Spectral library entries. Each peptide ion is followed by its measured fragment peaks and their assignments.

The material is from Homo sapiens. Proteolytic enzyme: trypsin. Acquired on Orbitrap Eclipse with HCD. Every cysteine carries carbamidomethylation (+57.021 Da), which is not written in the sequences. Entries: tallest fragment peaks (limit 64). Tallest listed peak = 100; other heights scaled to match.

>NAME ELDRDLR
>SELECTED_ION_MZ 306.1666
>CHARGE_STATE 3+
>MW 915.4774
ProductMz,rel_int,Annotation
129.066,7.0,
141.066,4.9,
162.162,5.3,
175.118,24.0,y1
197.128,65.4,
225.124,8.4,b2-H2O
228.928,7.4,
229.035,13.0,
246.939,5.7,
252.741,4.8,
255.111,10.6,
263.154,5.8,y6^3
272.135,15.5,int DR
280.169,58.4,y4^2
288.202,73.7,y2
300.128,4.5,
308.156,5.2,
315.177,5.5,
320.165,5.3,
328.677,16.5,y5-H2O^2
329.173,10.1,
337.682,100.0,y5^2
342.674,9.4,
385.221,9.2,y3-H2O
386.213,9.0,
387.161,32.9,int DRD
394.223,21.9,y6^2
403.228,13.9,y3
496.248,5.3,b4-H2O
499.299,7.8,
500.246,15.1,int LDRD
611.284,7.0,
847.973,5.7,
Match confidence: very strong, 99%

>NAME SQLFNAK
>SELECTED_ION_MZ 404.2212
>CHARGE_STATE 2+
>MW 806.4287
ProductMz,rel_int,Annotation
120.081,63.9,immonium F
129.102,31.8,y1-H2O
130.086,15.6,y1-NH3
136.075,19.5,
147.112,22.8,y1
156.706,9.2,
158.093,20.7,
175.119,85.8,
176.106,8.7,
181.060,23.8,
187.829,8.0,
197.127,13.1,
199.071,12.5,b2-NH3
215.137,9.4,
216.098,54.0,b2
218.149,30.4,y2
221.103,11.4,
229.028,24.0,
262.118,14.7,int FN
266.943,30.7,
266.976,9.5,
267.292,9.9,
273.121,10.5,
315.165,9.9,y3-NH3
325.904,27.8,
326.948,16.7,
332.191,35.3,y3
351.698,14.5,
372.188,21.5,
375.203,17.8,int LFN
386.202,13.7,
387.164,35.7,
389.162,11.3,
479.262,51.2,y4
540.291,20.2,
552.312,31.7,
556.319,20.0,
592.343,100.0,y5
690.392,13.6,
703.375,31.6,y6-NH3
708.401,33.5,
759.746,11.3,
Match confidence: very strong, 99%

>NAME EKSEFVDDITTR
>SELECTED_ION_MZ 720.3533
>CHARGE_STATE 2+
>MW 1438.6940
ProductMz,rel_int,Annotation
120.081,7.2,immonium F
129.102,87.1,
130.286,4.9,
147.112,7.0,
175.119,14.9,y1
217.081,6.3,int SE
222.124,10.2,
229.035,14.6,
240.134,62.6,b2-H2O
258.144,13.4,b2
276.167,5.0,y2
289.396,5.6,
309.157,6.6,
327.167,9.9,b3-H2O
331.198,10.5,
345.178,11.9,b3
377.212,9.4,y3
456.212,7.4,b4-H2O
490.296,31.4,y4
493.006,5.7,
605.327,25.2,y5
649.260,7.7,
655.826,11.7,y11^2
656.342,10.7,
702.340,14.4,b6-H2O
703.326,7.5,b6-NH3
711.349,19.6,precursor-H2O^2
732.350,9.0,
803.364,7.5,
819.421,54.1,y7
966.486,56.4,y8
1077.517,7.2,y9-H2O
1095.266,6.1,
1095.524,33.9,y9
1164.559,8.1,b10
1165.574,9.7,
1182.566,100.0,y10
1281.498,7.0,
Match confidence: very strong, 99%